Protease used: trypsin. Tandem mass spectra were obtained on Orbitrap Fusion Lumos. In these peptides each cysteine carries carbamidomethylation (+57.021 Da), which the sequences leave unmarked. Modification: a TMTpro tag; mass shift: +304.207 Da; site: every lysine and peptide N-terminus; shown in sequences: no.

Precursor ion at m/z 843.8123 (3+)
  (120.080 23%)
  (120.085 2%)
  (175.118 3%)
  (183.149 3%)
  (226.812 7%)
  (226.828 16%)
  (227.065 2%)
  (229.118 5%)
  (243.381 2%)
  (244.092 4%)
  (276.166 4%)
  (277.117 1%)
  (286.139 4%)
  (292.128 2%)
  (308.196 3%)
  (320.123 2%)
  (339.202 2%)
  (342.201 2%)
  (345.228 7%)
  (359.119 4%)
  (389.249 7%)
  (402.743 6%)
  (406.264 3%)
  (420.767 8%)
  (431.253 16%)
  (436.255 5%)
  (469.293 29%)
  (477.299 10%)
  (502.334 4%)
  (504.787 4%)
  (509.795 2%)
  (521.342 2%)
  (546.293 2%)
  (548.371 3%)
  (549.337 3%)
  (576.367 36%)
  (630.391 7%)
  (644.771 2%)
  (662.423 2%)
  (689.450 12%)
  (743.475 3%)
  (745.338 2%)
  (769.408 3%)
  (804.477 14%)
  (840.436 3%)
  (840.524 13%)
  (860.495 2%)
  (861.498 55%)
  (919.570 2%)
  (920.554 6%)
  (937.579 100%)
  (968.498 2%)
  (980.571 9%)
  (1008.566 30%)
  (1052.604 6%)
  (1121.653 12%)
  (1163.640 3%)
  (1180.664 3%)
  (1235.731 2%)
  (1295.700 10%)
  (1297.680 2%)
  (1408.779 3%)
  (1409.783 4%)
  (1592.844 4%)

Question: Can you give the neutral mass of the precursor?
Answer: A neutral mass of 2528.415 Da follows from (m/z − 1.00728) × 3.

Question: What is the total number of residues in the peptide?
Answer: It contains 20 residues.

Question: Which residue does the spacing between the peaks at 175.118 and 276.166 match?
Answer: For a gap of 101.048, the match is threonine (T), with residue mass 101.048.

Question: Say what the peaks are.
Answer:
| m/z | ion |
|---|---|
| 937.579 | y8 |
| 861.498 | b6 |
| 576.367 | b3 |
| 1008.566 | b7 |
| 469.293 | y8++ |
| 120.080 | imm. F |
| 804.477 | b5 |
| 840.524 | y7 |
| 1121.653 | b8 |
| 689.450 | b4 |
| 477.299 | b2 |
| 1295.700 | y11 |
| 980.571 | a7 |
| 420.767 | y7++ |
| 389.249 | y3 |
| 630.391 | y5 |
| 920.554 | y8-NH3 |
| 1052.604 | y9 |
| 229.118 | int(ID) |
| 436.255 | int(PPIQ) |
| 276.166 | y2 |
| 286.139 | int(IDG) |
| 502.334 | y4 |
| 359.119 | int(DQD) |
| 1592.844 | b12 |
| 1409.783 | y12 iso1 |
| 244.092 | int(DQ) |
| 175.118 | y1 |
| 1408.779 | y12 |
| 406.264 | b1 |
| 548.371 | a3 |
| 549.337 | int(PPIQI) |
| 1180.664 | y10 |
| 1163.640 | y10-NH3 |
| 308.196 | int(PPI) |
| 743.475 | y6 |
| 342.201 | int(LID) |
| 662.423 | int(PPIQII) |
| 919.570 | y8-H2O |
| 320.123 | int(DGF) |
| 339.202 | int(PIQ) |

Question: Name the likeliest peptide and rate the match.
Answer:
1. TAVIDGFLIDQDPPIQIITR: 99%